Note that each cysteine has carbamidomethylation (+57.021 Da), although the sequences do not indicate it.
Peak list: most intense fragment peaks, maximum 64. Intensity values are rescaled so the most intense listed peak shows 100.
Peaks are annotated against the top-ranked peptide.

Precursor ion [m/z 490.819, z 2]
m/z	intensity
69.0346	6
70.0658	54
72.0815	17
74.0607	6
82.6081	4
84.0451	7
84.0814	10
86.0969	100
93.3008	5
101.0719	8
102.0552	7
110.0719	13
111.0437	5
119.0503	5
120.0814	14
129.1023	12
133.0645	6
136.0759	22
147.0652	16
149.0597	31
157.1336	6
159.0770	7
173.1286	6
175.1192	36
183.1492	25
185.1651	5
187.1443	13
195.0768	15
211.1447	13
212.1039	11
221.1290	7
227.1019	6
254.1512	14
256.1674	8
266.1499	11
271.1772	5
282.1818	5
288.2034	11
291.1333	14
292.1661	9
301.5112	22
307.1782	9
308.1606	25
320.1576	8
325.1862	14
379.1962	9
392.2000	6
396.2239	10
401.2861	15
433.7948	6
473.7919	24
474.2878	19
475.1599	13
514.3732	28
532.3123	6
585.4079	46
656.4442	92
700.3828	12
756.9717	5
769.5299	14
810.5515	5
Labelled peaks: 175.1192: y1 +R, 288.2034: y2 +L, 401.2861: y3 +L, 514.3732: y4 +L, 585.4079: y5 +A, 656.4442: y6 +A, 769.5299: y7 +L, 433.7948: y8^2 +P, 212.1039: b2 +NP, 325.1862: b3 +L, 396.2239: b4 +A, 271.1772: y2-NH3, 195.0768: b2-NH3, 307.1782: b3-H2O, 308.1606: b3-NH3, 379.1962: b4-NH3, 183.1492: PL-CO internal, 211.1447: PL internal, 256.1674: LAA internal, 282.1818: PLA internal, 70.0658: immonium P, 86.0969: immonium L/I
Best match: NPLAALLLR, near certain, 99%
Calculated mass: 979.6179 Da; Intensity explained: 57%; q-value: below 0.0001; Source protein: histidine kinase (OGH68_27340, A0ABY6IG27); Location: 260-268; Observed mass: 979.623 Da; Order taken from the database: none

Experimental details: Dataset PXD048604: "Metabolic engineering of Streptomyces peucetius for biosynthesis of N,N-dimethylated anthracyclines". The sample is from Streptomyces peucetius subsp. caesius. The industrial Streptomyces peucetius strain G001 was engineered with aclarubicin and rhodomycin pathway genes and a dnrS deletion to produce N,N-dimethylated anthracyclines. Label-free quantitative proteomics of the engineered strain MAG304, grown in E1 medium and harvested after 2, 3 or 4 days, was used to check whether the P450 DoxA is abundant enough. Enzyme: trypsin. Fragmentation: HCD; instrument: Q Exactive HF.